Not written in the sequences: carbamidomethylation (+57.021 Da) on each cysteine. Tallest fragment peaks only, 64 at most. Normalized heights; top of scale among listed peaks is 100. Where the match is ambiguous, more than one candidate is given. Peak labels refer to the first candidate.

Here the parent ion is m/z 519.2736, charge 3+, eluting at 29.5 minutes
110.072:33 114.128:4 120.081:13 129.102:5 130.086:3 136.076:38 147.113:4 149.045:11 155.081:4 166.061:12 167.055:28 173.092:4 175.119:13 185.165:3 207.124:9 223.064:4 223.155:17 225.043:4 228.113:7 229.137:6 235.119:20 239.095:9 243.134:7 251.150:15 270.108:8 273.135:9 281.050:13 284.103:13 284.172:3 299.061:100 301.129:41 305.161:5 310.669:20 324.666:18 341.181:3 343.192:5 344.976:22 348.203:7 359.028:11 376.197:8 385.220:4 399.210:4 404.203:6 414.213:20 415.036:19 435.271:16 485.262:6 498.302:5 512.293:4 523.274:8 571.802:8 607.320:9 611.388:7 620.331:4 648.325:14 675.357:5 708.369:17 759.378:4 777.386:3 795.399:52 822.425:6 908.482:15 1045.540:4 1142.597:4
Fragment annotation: y1 175.119 | y3 435.271 | y5 607.320 | y6 708.369 | y7 795.399 | y8 908.482 | y9 1045.540 | y9++ 523.274 | y10 1142.597 | y10++ 571.802 | b2 301.129 | b3 414.213 | b5 648.325 | b5++ 324.666 | y2-NH3 305.161 | y7-H2O 777.386 | a2 273.135 | a5 620.331 | int PH-CO 207.124 | int HI-CO 223.155 | int PH 235.119 | int HI 251.150 | int HIP 348.203 | int HIPH 485.262 | imm. H 110.072 | imm. F 120.081 | imm. Y 136.076
Ranking: {"YHIPHISTGDIFR": "99%"}
Modified residues: none
Formula: C72H106N20O19
Calculated monoisotopic mass: 1554.7943 Da
Explained intensity: 52%
Source protein: Adenylate kinase (adk, C7GCY3)
Position in protein: 24-36
Species: Roseburia intestinalis
Measured neutral mass: 1554.799 Da

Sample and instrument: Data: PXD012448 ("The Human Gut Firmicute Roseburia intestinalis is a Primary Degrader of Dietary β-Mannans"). Source species: Roseburia intestinalis L1-82. The sample: strain: L1-82; genome: PRJNA30005; medium: YCFA with 0.5% acetylated galactoglucomannan; time: mid-exponential phase. Enzymatic digestion was performed using trypsin. Spectra were acquired by HCD fragmentation; the instrument was Q Exactive.